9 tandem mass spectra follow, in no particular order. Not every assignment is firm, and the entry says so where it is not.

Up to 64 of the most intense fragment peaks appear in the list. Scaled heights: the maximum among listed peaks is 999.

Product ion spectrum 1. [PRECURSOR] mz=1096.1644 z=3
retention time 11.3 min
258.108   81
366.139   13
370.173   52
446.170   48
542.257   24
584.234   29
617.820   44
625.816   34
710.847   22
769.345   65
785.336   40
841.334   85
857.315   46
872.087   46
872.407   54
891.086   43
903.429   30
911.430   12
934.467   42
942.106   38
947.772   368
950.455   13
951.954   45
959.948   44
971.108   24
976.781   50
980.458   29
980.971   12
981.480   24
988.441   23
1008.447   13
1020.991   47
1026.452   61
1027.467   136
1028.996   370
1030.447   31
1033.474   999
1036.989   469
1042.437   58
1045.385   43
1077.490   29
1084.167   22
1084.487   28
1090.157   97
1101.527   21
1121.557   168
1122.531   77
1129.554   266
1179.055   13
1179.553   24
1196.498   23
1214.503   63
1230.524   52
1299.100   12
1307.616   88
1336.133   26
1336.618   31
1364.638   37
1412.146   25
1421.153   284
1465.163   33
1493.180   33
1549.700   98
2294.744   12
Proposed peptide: GMP[Oxidation]GSP[Oxidation]GGP[Oxidation]GSDGKPGPP[Oxidation]GSQGESGRP[Oxidation]GPPGPSGPR - outside chance, 35%
Fragment assignments:
* 258.108 = internal P[Oxidation]GS
* 446.170 = b_5+
* 617.820 = y_13++
* 710.847 = y_15++
* 903.429 = y_19++
* 934.467 = y_10+
* 951.954 = y_20++
* 980.458 = y_21++
* 1028.996 = y_22++
* 1033.474 = y_34+++
* 1045.385 = b_12+
* 1090.157 = precursor-H2O+++
* 1121.557 = y_24++
* 1179.055 = y_25++
* 1179.553 = y_25++ 13C
* 1230.524 = b_14+
* 1299.100 = y_28-NH3++
* 1307.616 = y_28++
* 1336.133 = y_29++
* 1364.638 = y_30++
* 1412.146 = y_31-H2O++
* 1421.153 = y_31++
* 1493.180 = y_33++
* 1549.700 = y_34++

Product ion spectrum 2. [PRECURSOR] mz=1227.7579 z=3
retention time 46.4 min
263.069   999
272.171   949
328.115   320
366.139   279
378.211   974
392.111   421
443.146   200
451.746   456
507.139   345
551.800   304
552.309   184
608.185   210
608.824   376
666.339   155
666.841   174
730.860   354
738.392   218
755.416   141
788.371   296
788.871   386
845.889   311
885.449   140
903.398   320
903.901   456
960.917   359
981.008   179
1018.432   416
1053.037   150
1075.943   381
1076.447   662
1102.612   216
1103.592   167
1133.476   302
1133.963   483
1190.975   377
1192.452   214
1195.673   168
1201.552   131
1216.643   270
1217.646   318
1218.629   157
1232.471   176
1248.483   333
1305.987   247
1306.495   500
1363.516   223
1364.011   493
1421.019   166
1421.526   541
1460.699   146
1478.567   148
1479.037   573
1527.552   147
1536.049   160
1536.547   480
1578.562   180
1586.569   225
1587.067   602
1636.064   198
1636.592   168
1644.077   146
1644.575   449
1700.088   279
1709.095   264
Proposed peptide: DM[Oxidation]EDTDDDDDDDDDDDDDDEDNSLFPTREPR selected as M+3 - secure, 99%
Fragment assignments:
* 263.069 = b_2+
* 272.171 = y_2+
* 328.115 = b_3-CH4SO+
* 378.211 = y_6++
* 392.111 = b_3+
* 451.746 = y_7++
* 507.139 = b_4+
* 551.800 = y_9++
* 608.185 = b_5+
* 608.824 = y_10++
* 666.339 = y_11++
* 666.841 = y_11++ 13C
* 730.860 = y_12++
* 738.392 = y_6-NH3+
* 755.416 = y_6+
* 788.371 = y_13++
* 788.871 = y_13++ 13C
* 845.889 = y_14++
* 885.449 = y_7-NH3+
* 903.398 = y_15++
* 903.901 = y_15++ 13C
* 960.917 = y_16++
* 1018.432 = y_17++
* 1075.943 = y_18++
* 1076.447 = y_18++ 13C
* 1102.612 = y_9+
* 1190.975 = y_20++
* 1216.643 = y_10+
* 1217.646 = y_10+ 13C
* 1248.483 = y_21++
* 1305.987 = y_22++
* 1306.495 = y_22++ 13C
* 1363.516 = y_23++
* 1364.011 = y_23++ 13C
* 1421.019 = y_24++
* 1421.526 = y_24++ 13C
* 1460.699 = y_12+
* 1527.552 = y_26-NH3++
* 1536.049 = y_26++
* 1536.547 = y_26++ 13C
* 1586.569 = y_27++
* 1587.067 = y_27++ 13C
* 1644.077 = y_28++
* 1644.575 = y_28++ 13C
* 1700.088 = y_29-NH3++

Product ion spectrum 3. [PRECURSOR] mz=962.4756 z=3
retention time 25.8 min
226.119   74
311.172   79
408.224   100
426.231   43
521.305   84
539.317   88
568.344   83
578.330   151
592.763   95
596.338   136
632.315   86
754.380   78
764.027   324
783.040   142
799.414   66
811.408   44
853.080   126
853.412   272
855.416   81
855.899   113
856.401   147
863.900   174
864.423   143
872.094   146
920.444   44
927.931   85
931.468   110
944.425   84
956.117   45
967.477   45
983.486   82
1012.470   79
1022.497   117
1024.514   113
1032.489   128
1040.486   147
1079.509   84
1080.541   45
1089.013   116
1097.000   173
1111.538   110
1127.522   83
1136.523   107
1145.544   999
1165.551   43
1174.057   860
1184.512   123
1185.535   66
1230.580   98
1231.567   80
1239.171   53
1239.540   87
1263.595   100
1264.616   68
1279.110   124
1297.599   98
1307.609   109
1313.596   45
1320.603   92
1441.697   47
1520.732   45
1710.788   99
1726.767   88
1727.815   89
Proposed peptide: GLTGPIGPP[Oxidation]GPAGAP[Oxidation]GDKGESGPSGPAGP[Oxidation]TGAR - outside chance, 15%; or GLTGPIGPP[Oxidation]GPAGAP[Oxidation]GDKGESGPSGP[Oxidation]AGPTGAR - outside chance, 15%
Localization is not certain.
Fragment assignments for the leading candidate:
* 226.119 = internal GPA
* 311.172 = b_4-H2O+
* 408.224 = b_5-H2O+
* 426.231 = b_5+
* 521.305 = b_6-H2O+
* 539.317 = b_6+
* 568.344 = a_7+
* 578.330 = b_7-H2O+
* 596.338 = b_7+
* 799.414 = y_9+
* 863.900 = y_19++
* 927.931 = y_21++
* 983.486 = y_11+
* 1022.497 = y_12-H2O+
* 1040.486 = y_24++
* 1097.000 = y_25++
* 1127.522 = y_13+
* 1136.523 = y_26-H2O++
* 1145.544 = y_26++
* 1165.551 = y_27-NH3++
* 1174.057 = y_27++
* 1230.580 = y_28++
* 1239.540 = y_14-NH3+
* 1279.110 = y_29++
* 1307.609 = y_30++
* 1313.596 = y_15+
* 1441.697 = y_16+
* 1726.767 = y_19+

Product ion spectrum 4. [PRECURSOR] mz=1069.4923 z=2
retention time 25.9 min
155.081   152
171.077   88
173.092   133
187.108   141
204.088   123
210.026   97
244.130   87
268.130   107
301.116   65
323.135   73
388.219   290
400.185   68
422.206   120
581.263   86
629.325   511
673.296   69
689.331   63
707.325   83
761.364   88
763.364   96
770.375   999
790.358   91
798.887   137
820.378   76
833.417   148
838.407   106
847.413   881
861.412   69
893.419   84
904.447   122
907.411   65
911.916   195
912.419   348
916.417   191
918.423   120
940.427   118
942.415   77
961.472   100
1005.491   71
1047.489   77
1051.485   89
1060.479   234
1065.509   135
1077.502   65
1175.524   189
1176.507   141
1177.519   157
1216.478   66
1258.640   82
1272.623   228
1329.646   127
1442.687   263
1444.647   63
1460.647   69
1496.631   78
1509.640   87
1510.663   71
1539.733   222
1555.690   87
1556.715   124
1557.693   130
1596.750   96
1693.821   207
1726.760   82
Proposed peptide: GSDGQPGPP[Oxidation]GPP[Oxidation]GTAGFPGSP[Oxidation]GAK - outside chance, 35%
Fragment assignments:
* 155.081 = internal PG
* 171.077 = internal P[Oxidation]G
* 173.092 = internal TA
* 268.130 = internal GPP[Oxidation]
* 301.116 = internal DGQ
* 388.219 = y_4+
* 400.185 = internal P[Oxidation]GTAG
* 422.206 = internal PGPP[Oxidation]G
* 629.325 = y_7+
* 761.364 = y_17-H2O++
* 770.375 = y_17++
* 798.887 = y_18++
* 833.417 = y_9+
* 838.407 = y_19-H2O++
* 847.413 = y_19++
* 904.447 = y_10+
* 1005.491 = y_11+
* 1060.479 = precursor-H2O++
* 1272.623 = y_14+
* 1329.646 = y_15+
* 1442.687 = y_16+
* 1539.733 = y_17+
* 1596.750 = y_18+
* 1693.821 = y_19+

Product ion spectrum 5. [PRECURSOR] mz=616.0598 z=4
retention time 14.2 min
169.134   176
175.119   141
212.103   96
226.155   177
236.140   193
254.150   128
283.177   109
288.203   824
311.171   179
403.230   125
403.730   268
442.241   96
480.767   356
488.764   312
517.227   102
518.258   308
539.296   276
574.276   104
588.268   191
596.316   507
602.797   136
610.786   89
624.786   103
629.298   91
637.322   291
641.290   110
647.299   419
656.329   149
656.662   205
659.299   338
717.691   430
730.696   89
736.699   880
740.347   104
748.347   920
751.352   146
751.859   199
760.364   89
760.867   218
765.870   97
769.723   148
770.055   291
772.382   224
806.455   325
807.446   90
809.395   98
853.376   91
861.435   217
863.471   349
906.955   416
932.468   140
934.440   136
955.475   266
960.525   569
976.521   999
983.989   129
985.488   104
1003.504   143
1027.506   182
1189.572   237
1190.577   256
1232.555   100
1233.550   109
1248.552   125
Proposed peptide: GPVGPSGPPGKDGTSGHP[Oxidation]GPIGPP[Oxidation]GPR - outside chance, 30%; or GPVGPSGPP[Oxidation]GKDGTSGHPGPIGPP[Oxidation]GPR - outside chance, 15%
Localization is not certain.
Fragment assignments for the leading candidate:
* 175.119 = y_1+
* 226.155 = a_3+
* 236.140 = b_3-H2O+
* 254.150 = b_3+
* 283.177 = a_4+
* 311.171 = b_4+
* 403.730 = y_8++
* 442.241 = y_4+
* 488.764 = y_10++
* 539.296 = y_5+
* 596.316 = y_6+
* 602.797 = b_14++
* 637.322 = y_20+++
* 656.329 = y_21+++
* 656.662 = y_21+++ 13C
* 717.691 = y_23+++
* 730.696 = b_25+++
* 736.699 = y_24+++
* 765.870 = y_16++
* 769.723 = y_25+++
* 770.055 = y_25+++ 13C
* 806.455 = y_8+
* 863.471 = y_9+
* 906.955 = y_19++
* 955.475 = y_20++
* 976.521 = y_10+
* 983.989 = y_21++
* 1027.506 = y_22++

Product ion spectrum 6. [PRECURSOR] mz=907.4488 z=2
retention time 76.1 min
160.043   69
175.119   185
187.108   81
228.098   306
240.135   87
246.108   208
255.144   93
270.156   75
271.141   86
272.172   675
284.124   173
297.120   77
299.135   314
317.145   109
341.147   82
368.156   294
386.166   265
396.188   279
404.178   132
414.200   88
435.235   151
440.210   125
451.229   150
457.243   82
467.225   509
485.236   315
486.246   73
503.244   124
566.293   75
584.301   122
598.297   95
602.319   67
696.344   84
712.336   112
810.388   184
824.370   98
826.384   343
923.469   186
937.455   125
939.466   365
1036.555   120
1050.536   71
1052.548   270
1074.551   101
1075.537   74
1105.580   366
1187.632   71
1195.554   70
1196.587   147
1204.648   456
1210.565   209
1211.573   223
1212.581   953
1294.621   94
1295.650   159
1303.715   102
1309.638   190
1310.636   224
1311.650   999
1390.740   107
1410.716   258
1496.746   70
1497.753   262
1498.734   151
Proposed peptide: SGTASVVC[Carbamidomethyl]LLNNFYP[Oxidation]R - outside chance, 30%
Fragment assignments:
* 175.119 = y_1+
* 187.108 = internal SV
* 228.098 = b_3-H2O+
* 246.108 = b_3+
* 270.156 = y_2-H2O+
* 271.141 = y_2-NH3+
* 299.135 = b_4-H2O+
* 317.145 = b_4+
* 386.166 = b_5-H2O+
* 404.178 = b_5+
* 451.229 = y_3+
* 485.236 = b_6-H2O+
* 503.244 = b_6+
* 584.301 = b_7-H2O+
* 598.297 = y_4+
* 602.319 = b_7+
* 712.336 = y_5+
* 826.384 = y_6+
* 939.466 = y_7+
* 1052.548 = y_8+
* 1195.554 = y_9-NH3+
* 1212.581 = y_9+
* 1294.621 = y_10-NH3+
* 1311.650 = y_10+
* 1410.716 = y_11+
* 1497.753 = y_12+

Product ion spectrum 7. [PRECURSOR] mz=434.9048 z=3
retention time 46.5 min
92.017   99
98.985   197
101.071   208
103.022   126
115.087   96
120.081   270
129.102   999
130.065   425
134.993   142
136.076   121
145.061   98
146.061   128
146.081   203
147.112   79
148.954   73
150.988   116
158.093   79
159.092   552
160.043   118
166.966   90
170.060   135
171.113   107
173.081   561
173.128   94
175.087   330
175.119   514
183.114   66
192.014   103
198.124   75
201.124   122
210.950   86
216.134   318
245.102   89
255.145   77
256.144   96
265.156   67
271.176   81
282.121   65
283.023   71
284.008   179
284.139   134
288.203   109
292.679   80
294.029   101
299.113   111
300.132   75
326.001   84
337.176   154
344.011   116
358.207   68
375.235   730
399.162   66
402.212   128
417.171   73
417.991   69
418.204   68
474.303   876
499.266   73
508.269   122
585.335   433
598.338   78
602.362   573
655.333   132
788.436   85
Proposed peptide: SKWPW[Oxidation]QVSLR - uncertain, 40%; or SKWP[Oxidation]WQVSLR - outside chance, 25%; or SKW[Oxidation]PWQVSLR - outside chance, 5%
Localization is not certain.
Fragment assignments for the leading candidate:
* 101.071 = Imm-Q
* 158.093 = y_1-NH3+
* 159.092 = Imm-W
* 175.119 = y_1+
* 198.124 = b_2-H2O+
* 216.134 = b_2+
* 271.176 = y_2-NH3+
* 288.203 = y_2+
* 292.679 = y_5-H2O++
* 358.207 = y_3-NH3+
* 375.235 = y_3+
* 402.212 = b_3+
* 474.303 = y_4+
* 499.266 = b_4+
* 585.335 = y_5-NH3+
* 602.362 = y_5+

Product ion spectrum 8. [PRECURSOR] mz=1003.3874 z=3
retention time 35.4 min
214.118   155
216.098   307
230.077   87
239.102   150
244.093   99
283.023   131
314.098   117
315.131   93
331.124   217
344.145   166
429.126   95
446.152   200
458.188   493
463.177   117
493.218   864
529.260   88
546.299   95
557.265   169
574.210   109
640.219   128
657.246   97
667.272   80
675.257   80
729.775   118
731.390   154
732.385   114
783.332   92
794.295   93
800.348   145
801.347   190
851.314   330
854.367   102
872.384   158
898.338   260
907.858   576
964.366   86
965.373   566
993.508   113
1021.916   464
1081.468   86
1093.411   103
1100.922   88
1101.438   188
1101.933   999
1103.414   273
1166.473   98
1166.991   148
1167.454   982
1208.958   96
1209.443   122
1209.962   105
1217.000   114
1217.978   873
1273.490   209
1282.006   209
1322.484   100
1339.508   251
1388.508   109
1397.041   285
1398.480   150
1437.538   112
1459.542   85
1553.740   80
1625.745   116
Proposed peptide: TNDDQTMC[Carbamidomethyl]LDINEC[Carbamidomethyl]ERDAC[Carbamidomethyl]GN[Deamidated]GTC[Carbamidomethyl]R selected as M+2 - favoured, 75%; or TNDDQTMC[Carbamidomethyl]LDIN[Deamidated]EC[Carbamidomethyl]ERDAC[Carbamidomethyl]GNGTC[Carbamidomethyl]R selected as M+2 - outside chance, 15%
Fragment assignments for the leading candidate:
* 216.098 = b_2+
* 230.077 = internal GN[Deamidated]G
* 314.098 = b_3-NH3+
* 331.124 = b_3+
* 429.126 = b_4-NH3+
* 446.152 = b_4+
* 493.218 = y_4+
* 574.210 = b_5+
* 657.246 = b_6-H2O+
* 675.257 = b_6+
* 898.338 = y_15-NH3++
* 964.366 = y_16++
* 1100.922 = y_18++
* 1167.454 = y_10+

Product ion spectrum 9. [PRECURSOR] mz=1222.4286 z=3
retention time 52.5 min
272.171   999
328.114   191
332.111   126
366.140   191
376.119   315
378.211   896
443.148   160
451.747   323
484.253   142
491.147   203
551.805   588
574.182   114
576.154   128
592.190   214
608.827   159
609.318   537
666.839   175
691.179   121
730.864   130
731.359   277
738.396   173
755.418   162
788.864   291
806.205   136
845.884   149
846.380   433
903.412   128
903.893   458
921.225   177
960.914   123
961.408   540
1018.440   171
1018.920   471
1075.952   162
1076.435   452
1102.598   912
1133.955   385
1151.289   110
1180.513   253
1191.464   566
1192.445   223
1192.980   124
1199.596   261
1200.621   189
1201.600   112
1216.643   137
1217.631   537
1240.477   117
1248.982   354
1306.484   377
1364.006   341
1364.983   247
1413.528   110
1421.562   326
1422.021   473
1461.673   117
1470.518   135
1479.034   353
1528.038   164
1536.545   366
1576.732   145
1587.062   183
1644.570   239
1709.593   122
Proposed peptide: DMEDTDDDDDDDDDDDDDDEDN[Deamidated]SLFPTREPR selected as M+2 - probable, 90%
Fragment assignments:
* 272.171 = y_2+
* 332.111 = internal DTD
* 376.119 = b_3+
* 378.211 = y_6++
* 451.747 = y_7++
* 484.253 = internal PTRE
* 491.147 = b_4+
* 551.805 = y_9++
* 574.182 = b_5-H2O+
* 592.190 = b_5+
* 609.318 = y_10++
* 666.839 = y_11++
* 731.359 = y_12++
* 738.396 = y_6-NH3+
* 755.418 = y_6+
* 788.864 = y_13++
* 846.380 = y_14++
* 903.893 = y_15++
* 961.408 = y_16++
* 1018.920 = y_17++
* 1076.435 = y_18++
* 1102.598 = y_9+
* 1133.955 = y_19++
* 1191.464 = y_20++
* 1200.621 = y_10-NH3+
* 1217.631 = y_10+
* 1240.477 = y_21-NH3++
* 1248.982 = y_21++
* 1306.484 = y_22++
* 1364.006 = y_23++
* 1470.518 = y_25-NH3++
* 1479.034 = y_25++
* 1528.038 = y_26-NH3++
* 1536.545 = y_26++
* 1576.732 = y_13+
* 1587.062 = y_27++
* 1644.570 = y_28++

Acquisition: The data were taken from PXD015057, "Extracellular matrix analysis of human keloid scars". Taxonomy: Homo sapiens. Cleavage enzyme: trypsin. Data were collected on Q Exactive.